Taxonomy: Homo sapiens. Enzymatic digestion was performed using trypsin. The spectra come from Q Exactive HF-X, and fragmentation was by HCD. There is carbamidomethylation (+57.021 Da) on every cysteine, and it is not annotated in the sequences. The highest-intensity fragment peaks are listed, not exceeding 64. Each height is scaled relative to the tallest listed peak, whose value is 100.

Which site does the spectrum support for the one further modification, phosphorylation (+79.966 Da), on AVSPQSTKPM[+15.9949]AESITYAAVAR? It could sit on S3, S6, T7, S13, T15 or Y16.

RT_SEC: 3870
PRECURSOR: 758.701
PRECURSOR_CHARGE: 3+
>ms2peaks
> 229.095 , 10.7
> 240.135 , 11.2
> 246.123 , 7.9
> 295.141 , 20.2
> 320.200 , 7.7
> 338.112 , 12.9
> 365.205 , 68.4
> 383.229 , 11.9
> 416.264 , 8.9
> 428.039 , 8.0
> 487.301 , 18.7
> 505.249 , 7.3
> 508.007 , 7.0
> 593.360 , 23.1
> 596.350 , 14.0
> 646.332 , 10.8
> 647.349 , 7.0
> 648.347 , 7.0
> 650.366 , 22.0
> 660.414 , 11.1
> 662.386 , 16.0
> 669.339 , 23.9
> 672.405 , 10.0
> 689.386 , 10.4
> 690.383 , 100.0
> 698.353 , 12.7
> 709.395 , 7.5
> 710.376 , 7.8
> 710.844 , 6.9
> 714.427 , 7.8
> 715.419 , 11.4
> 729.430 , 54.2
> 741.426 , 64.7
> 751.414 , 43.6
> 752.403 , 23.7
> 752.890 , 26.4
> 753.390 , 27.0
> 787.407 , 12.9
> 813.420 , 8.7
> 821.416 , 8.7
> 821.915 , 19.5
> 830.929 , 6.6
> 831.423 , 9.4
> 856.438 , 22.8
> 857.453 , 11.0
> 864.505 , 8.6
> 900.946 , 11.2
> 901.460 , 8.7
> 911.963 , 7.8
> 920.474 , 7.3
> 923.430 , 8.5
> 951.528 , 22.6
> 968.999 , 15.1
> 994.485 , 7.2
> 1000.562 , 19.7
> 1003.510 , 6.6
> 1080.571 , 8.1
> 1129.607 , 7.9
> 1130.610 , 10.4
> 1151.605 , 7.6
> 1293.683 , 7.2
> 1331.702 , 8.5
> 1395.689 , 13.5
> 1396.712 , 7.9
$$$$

The evidence from b3 at 338.112, y16^2+ at 856.438 and y18^2+ at 968.999 fits S3 and not S6. The ions b3 at 338.112, y16^2+ at 856.438 and y18^2+ at 968.999 fit S3 and not T7. Looking at y16^2+ at 856.438, y9 at 951.528 and y18^2+ at 968.999, the match is with S3, not with S13. S3 carries the modification: AVS[+79.9663]PQSTKPM[+15.9949]AESITYAAVAR.

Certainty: secure
Identified fragments: b3-98 = 240.135, b3 = 338.112, y4 = 416.264, y5 = 487.301, y18^3+ = 646.332, y6 = 650.366, y13^2+ = 698.353, y7 = 751.414, y14-18^2+ = 753.390, y16^2+ = 856.438, y8 = 864.505, y17-17^2+ = 911.963, y17^2+ = 920.474, y9 = 951.528, y18^2+ = 968.999, y19-98^2+ = 1003.510, y10 = 1080.571, y11 = 1151.605, y13-64 = 1331.702, y13 = 1395.689